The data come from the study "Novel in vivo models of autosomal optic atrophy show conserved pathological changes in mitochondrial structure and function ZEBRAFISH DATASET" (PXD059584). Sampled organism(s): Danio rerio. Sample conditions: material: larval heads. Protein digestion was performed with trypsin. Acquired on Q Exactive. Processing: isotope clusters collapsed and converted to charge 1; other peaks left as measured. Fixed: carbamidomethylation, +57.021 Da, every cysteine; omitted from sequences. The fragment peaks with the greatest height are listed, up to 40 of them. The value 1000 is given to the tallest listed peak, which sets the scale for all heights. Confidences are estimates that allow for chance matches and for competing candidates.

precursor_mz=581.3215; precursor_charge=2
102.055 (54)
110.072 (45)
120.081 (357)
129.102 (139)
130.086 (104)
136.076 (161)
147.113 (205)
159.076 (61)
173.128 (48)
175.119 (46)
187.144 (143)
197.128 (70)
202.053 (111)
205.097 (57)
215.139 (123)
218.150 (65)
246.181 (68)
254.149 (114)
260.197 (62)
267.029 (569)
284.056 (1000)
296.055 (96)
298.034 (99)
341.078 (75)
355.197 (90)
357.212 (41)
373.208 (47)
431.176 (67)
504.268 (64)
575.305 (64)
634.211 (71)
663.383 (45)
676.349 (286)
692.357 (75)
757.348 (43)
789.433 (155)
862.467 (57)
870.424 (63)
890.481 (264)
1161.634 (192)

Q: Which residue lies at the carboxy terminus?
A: K = lysine.

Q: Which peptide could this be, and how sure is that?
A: GTITITAEEVK
Confidence: 99%

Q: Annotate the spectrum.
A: 102.06 imm(E), 129.10 y1-H2O, 130.09 y1-NH3, 147.11 y1, 159.08 b2, 246.18 y2, 254.15 b3-H2O, 355.20 b4-H2O, 357.21 y3-H2O, 373.21 b4, 431.18 internal TAEE, 504.27 y4, 575.31 y5, 676.35 y6, 789.43 y7, 890.48 y8, 1161.63 precursor

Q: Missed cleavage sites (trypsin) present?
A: None present.

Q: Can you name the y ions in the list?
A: y1, y2, y4, y5, y6, y7 and y8.

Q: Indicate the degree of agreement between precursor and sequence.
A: The error is -0.4 ppm relative to the theoretical m/z of 581.3217.

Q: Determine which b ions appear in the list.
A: b2 and b4.